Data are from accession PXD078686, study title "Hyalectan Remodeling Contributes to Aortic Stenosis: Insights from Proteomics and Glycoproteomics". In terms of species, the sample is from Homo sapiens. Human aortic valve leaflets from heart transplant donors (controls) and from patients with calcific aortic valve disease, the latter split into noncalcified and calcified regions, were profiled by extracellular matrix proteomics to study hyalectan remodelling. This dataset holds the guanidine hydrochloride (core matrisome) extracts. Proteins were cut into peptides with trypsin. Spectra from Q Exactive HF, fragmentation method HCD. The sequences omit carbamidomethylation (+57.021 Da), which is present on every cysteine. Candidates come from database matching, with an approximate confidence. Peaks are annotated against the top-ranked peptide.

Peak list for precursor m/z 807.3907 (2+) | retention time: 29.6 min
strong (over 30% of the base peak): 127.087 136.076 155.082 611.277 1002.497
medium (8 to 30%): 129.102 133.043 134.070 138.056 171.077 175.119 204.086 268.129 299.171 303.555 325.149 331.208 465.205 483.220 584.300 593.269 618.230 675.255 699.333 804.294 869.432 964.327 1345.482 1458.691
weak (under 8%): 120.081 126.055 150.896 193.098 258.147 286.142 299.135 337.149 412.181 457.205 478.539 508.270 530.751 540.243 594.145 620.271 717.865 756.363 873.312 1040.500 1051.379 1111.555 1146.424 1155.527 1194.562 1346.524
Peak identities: nothing assigned
Possible peptides: no peptide assigned